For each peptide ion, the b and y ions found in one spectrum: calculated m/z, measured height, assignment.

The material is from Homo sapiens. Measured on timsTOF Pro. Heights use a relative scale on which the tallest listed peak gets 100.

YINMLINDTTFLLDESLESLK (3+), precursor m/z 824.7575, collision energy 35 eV
277.155 66 b2
589.356 71 y5
647.350 100 y11^2
676.388 37 y6
805.430 8 y7
920.457 84 y8
977.476 65 b8
1033.541 39 y9
1439.724 21 b12

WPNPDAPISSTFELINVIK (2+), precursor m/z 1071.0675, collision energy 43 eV
398.182 58 b3
495.235 81 b4
586.392 78 y5
610.262 100 b5
681.299 59 b6
1065.500 63 b10
1163.667 48 y10
1313.616 42 b12

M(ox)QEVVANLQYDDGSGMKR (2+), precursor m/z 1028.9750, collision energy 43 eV
491.276 85 y4
504.212 8 b4
578.308 61 y5
674.318 100 b6
1029.503 10 b9
1156.505 64 y10

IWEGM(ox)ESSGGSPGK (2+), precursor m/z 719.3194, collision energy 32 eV
300.171 77 b2
429.213 100 b3
589.294 34 y7
676.326 51 y8
805.369 55 y9
1009.425 18 y11
1050.420 38 b10
1138.468 60 y12

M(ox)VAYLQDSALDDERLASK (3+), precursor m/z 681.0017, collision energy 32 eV
247.111 53 b2
305.182 40 y3
318.148 71 b3
481.212 59 b4
523.777 43 y9^2
574.367 45 y5
594.296 39 b5
602.812 100 y11^2
660.326 51 y12^2
703.410 40 y6
724.355 57 y13^2
780.897 70 y14^2
818.437 18 y7
837.381 26 b7
862.429 48 y15^2
897.947 23 y16^2
933.464 26 y8
947.481 32 y17^2
995.450 38 b9
1046.548 31 y9
1108.534 35 b10
1117.585 35 y10
1204.617 21 y11
1319.644 5 y12

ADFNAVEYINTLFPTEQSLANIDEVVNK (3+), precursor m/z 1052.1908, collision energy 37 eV
360.224 35 y3
519.220 30 b5
601.325 100 y11^2
618.288 85 b6
747.331 40 b7
816.446 52 y7
828.926 41 y15^2
902.460 77 y16^2
910.394 36 b8
930.489 50 y8
1001.526 19 y9
1023.478 32 b9
1066.547 22 y19^2
1114.610 34 y10
1137.521 46 b10
1201.642 61 y11
1329.701 23 y12
1656.844 14 y15

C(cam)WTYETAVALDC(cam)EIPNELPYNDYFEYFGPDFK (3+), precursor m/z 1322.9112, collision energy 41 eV
506.261 100 y4
563.282 72 y5
710.351 53 y6
740.271 30 b5
841.319 6 b6
873.414 23 y7
901.391 44 y14^2
1011.424 44 b8
1128.002 83 y18^2
1195.545 47 b10